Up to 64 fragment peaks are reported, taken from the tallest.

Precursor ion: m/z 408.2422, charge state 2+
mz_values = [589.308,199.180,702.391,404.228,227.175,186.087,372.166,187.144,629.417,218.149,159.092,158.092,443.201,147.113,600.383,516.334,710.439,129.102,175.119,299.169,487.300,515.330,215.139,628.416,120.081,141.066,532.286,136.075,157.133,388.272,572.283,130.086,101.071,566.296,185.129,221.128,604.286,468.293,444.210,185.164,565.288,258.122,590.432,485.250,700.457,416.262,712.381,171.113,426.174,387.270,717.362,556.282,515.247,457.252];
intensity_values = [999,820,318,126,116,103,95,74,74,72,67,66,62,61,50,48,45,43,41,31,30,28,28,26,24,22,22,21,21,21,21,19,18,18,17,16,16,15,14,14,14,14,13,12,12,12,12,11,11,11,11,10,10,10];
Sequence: LIGQWAK, probability 0.99
Modifications: none | Chemical formula: C39H62N10O9 | Calculated mass: 814.4701 Da | Error: -0.3 ppm | Explained intensity: 75%
Labelled peaks:
101.071  immonium Q
129.102  y1-H2O
130.086  y1-NH3
147.113  y1
159.092  immonium W
171.113  internal IG
199.180  a2
218.149  y2
227.175  b2
258.122  internal WA
372.166  internal GQW
404.228  y3
443.201  internal GQWA
485.250  internal IGQW
532.286  y4
572.283  y5-NH3
589.308  y5
702.391  y6
Probably co-isolated: NALQLVR, charge 2, m/z 407.25; its peaks: y1 175.119, b2 186.087, b3 299.169, y3 387.270, y4 515.330, y5 628.416

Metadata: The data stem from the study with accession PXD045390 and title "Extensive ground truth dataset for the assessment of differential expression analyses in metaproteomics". The proteins had been digested by trypsin. Precursors were fragmented using HCD; instrument: Orbitrap Exploris 480.